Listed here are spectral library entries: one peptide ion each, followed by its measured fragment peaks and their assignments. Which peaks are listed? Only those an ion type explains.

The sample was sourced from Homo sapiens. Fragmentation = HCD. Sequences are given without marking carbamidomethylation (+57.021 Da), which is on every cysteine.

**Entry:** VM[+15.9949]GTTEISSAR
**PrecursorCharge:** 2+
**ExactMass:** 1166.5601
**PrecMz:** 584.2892
       M/Z     I(rel) annotation
--------------------------------
  158.0925         23     y1-NH3
  175.1196         60         y1
  183.1134        168   b2-CH4SO
  205.0649        124 internal M[+15.9949]G
  246.1580         37         y2
  247.1112        301         b2
  333.1874         58         y3
  420.2209        354         y4
  423.7169         31   y8-H2O++
  525.7482         67  y10-H2O++
  533.3066        431         y5
  552.2914        139 parent-CH4SO++
  662.3470        184         y6
  763.3952        410         y7
  846.4376         41     y8-H2O
  864.4479         51         y8
  903.4598        191     y9-H2O
  921.4659        999         y9
//
ID confidence: high, 99%

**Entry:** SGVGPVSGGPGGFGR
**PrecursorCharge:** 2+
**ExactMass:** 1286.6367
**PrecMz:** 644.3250
       M/Z     I(rel) annotation
--------------------------------
  120.0804         37     imm(F)
  127.0862        107 internal GP-CO
  145.0601         50         b2
  155.0808        288 internal GP
  169.1328        228 internal PV-CO
  175.1182        117         y1
  197.1277        147 internal PV
  212.1021         55 internal GGP
  216.1332         78         a3
  226.1175         47     b3-H2O
  232.1393         85         y2
  244.1279        159         b3
  254.1488        177 internal VGP
  273.1541         49         a4
  284.1591         55 internal PVS
  301.1492        182         b4
  341.1802         93 internal GPVS
  370.2069         45         a5
  380.1897         37     b5-H2O
  398.2014         79         b5
  436.2284         44         y4
  469.2747        122         a6
  479.2589         80     b6-H2O
  485.2434         40  y11-H2O++
  494.2521        501      y11++
  497.2705         91         b6
  522.7628        701      y12++
  572.2963         83      y13++
  584.3005         48         b7
  590.3021        207         y6
  635.3179        226 parent-H2O++
  647.3232        231         y7
  704.3445        616         y8
  791.3756        999         y9
  890.4429        164        y10
  987.4954        350        y11
 1044.5182        300        y12
//
ID confidence: high, 99%

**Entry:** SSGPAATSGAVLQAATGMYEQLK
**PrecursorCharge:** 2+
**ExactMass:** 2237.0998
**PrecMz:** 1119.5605
       M/Z     I(rel) annotation
--------------------------------
  129.1028        254     y1-H2O
  130.0867        160     y1-NH3
  136.0762        311     imm(Y)
  147.1132        240         y1
  155.0818         90 internal GP
  169.0974        141 internal PA
  226.1190        191 internal GPA
  228.1353        263 internal GAV
  240.1349        187 internal PAA
  258.1089        179 internal EQ
  260.1972        167         y2
  297.1561         92 internal GPAA
  311.1361         89     b4-H2O
  371.2302         86     y3-NH3
  382.1724        220     b5-H2O
  388.2560        235         y3
  400.1833        204         b5
  443.2271        136         a6
  453.2100        475     b6-H2O
  471.2217        403         b6
  517.2983        311         y4
  554.2577        239     b7-H2O
  572.2687        185         b7
  680.3636        477         y5
  769.3496        150    b10-H2O
  787.3569        181        b10
  868.4221        835         y7
  886.4264        283        b11
  969.4699        620         y8
 1040.5106        748         y9
 1111.5479        998        y10
 1222.5779        395    y11-NH3
 1239.6016        548        y11
 1352.6871        999        y12
 1451.7594        518        y13
 1522.7916        186        y14
 1579.8231        393        y15
 1666.8473        468        y16
 1767.9033        459        y17
 1838.9294        144        y18
//
ID confidence: high, 99%

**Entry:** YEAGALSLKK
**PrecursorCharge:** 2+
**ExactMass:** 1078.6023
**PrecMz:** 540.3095
       M/Z     I(rel) annotation
--------------------------------
  129.1026        198     y1-H2O
  130.0867         36     y1-NH3
  136.0760        910     imm(Y)
  147.1133         31         y1
  242.1855         46 internal LK
  265.1188        999         a2
  275.2083         54         y2
  293.1135        604         b2
  329.2198         22 internal SLK
  364.1509         48         b3
  388.2904         36         y3
  394.2586         32       y8++
  449.7758         25   y9-H2O++
  475.3285         77         y4
  588.4059         95         y5
  716.4690        265         y7
  787.5056        851         y8
  916.5455        122         y9
//
ID confidence: high, 99%

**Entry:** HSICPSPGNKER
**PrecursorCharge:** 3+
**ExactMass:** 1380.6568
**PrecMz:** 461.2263
       M/Z     I(rel) annotation
--------------------------------
  110.0717        697     imm(H)
  112.0874         22 imm(R-NH3)
  133.0430        215 imm(C(cam))
  155.0813         21 internal PG
  157.0973        282 internal PS-CO
  167.0815         43 internal PS-H2O
  173.1285         56 internal SI-CO
  175.1192        214         y1
  185.0919         87 internal PS
  201.1232         62 internal SI
  225.0978        221         b2
  249.6098        103       b4++
  269.1242         21 internal PGN
  274.1214         39 internal IC
  304.1613         35         y2
  332.6463         44   b6-H2O++
  338.1825        156         b3
  341.6521         51       b6++
  345.1222         23 internal CPS
  350.6906        288       y6++
  432.2559         50         y3
  470.2168         71         a4
  480.2020         84     b4-H2O
  498.2133        623         b4
  514.2331         42   y9-NH3++
  522.7467         48       y9++
  546.3000         85         y4
  603.3215        327         y5
  664.2837         50     b6-H2O
  683.3528        106     y6-NH3
  700.3738        999         y6
  787.4077         67         y7
  884.4596        197         y8
//
ID confidence: high, 99%